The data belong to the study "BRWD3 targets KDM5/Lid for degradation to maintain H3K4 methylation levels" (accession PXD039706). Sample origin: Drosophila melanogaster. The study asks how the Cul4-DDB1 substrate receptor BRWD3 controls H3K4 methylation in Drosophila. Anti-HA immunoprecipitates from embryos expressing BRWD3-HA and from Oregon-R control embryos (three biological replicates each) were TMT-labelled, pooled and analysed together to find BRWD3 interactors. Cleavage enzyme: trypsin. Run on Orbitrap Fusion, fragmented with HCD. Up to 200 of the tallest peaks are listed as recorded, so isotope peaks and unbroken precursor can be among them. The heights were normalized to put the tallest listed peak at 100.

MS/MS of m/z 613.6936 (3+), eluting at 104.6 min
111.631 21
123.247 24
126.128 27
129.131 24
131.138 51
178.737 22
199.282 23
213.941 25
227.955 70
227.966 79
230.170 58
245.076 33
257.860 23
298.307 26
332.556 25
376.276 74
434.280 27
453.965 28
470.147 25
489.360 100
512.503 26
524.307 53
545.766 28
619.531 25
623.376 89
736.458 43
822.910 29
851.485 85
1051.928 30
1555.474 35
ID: [TMT6plex]-FFVLDEADALLK[TMT6plex]
Match confidence: 0.99
Modified residues: a TMT 6/10/11-plex tag on the N-terminus and a TMT 6/10/11-plex tag on K12; Error: -0.3 ppm; Intensity explained: 49%; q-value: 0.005; Species: Drosophila melanogaster; Observed mass: 1838.059 Da
Assignments: tag reporter at 126.128; tag reporter at 129.131; tag reporter at 131.138; tag ion at 230.170; y1 at 376.276; y2 at 489.360; b2 at 524.307; b3 at 623.376; b4 at 736.458; b5 at 851.485